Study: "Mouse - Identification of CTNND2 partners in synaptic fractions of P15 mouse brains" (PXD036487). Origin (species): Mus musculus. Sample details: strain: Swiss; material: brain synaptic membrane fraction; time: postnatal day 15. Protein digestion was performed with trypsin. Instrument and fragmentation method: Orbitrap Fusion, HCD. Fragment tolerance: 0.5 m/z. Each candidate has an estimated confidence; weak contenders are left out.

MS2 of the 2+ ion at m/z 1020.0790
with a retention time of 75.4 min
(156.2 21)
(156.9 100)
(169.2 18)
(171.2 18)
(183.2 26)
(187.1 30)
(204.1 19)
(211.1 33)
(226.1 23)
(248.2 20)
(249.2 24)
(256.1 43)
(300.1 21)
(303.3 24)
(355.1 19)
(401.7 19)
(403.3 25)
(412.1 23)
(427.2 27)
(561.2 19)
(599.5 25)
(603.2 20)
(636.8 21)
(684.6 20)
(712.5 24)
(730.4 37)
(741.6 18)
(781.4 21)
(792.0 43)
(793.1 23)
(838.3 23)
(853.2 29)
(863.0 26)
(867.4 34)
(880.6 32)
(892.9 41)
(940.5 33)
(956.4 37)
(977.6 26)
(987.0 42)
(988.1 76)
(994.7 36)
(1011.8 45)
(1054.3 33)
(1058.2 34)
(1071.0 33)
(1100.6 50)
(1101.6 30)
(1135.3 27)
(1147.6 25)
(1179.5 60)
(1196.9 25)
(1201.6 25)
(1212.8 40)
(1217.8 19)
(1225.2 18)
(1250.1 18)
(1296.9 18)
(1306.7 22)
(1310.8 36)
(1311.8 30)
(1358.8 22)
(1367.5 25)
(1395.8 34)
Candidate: AALFLQTLKNPLPEAEVGK
Confidence: near certain
Chemical formula: C94H155N23O27; Error: -1.4 ppm; Backbone bonds with an ion: 8 of 18; Observed mass: 2038.143 Da; Order not fixed by the main ion series: A1-L3, L5-Q6, T7-N10, P13-E16, G18-K19
Assignments: 1100.6 b10 | 256.1 b3 | 892.9 y16++ | 1310.8 b12 | 1395.8 y13 | 187.1 y2-NH3 | 1311.8 b12 isotope | 1101.6 b10 isotope | 403.3 b4 | 599.5 b11++ | 303.3 y3 | 204.1 y2